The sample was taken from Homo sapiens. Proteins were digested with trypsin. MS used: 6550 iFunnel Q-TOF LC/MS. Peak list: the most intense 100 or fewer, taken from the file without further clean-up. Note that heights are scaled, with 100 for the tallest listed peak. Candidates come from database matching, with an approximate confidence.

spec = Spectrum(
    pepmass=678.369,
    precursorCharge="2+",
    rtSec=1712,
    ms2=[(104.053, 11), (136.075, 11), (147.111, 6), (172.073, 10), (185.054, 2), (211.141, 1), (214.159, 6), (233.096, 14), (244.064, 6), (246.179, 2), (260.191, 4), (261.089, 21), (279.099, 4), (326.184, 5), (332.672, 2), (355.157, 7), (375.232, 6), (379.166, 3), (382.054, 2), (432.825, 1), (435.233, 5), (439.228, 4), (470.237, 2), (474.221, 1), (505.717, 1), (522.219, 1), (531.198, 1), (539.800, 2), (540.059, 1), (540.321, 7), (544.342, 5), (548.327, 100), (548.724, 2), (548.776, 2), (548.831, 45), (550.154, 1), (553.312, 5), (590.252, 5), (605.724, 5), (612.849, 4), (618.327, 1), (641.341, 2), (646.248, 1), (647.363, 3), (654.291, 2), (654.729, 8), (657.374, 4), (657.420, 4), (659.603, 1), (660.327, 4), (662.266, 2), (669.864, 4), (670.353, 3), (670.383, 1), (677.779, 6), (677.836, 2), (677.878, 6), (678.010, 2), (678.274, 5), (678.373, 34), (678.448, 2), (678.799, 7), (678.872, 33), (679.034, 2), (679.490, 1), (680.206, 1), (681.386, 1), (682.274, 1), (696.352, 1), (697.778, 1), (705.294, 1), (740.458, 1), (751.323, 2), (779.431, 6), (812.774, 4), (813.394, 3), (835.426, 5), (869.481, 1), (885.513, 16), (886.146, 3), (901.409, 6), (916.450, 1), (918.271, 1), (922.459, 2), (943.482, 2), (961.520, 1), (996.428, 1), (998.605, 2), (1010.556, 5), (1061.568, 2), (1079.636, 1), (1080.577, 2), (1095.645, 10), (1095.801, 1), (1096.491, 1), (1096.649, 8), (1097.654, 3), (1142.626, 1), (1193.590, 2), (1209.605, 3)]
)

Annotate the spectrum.
immonium M = 104.053, y_1 = 147.111, int(PL) = 211.141, a_2 = 233.096, y_2 = 246.179, b_2 = 261.089, int(PLNN) = 439.228, y_5 = 544.342, y_10^2+ = 548.327, y_10^2+ isotope = 548.831, y_11^2+ = 612.849, y_6 = 657.420, prec-NH3^2+ = 669.864, b_6-NH3 = 682.274, y_8 = 885.513, y_9 = 998.605, y_10 = 1095.645, y_10 isotope = 1096.649, y_10 2nd isotope = 1097.654, b_11 = 1209.605

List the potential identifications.
MEPLNNLQVAVK - 99%

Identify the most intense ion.
The ion y_10^2+ gives the peak at m/z 548.327; it corresponds to the last 10 residues (PLNNLQVAVK), charge 2+.

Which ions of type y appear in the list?
y1, y2, y5, y6, y8, y9, y10 and y11.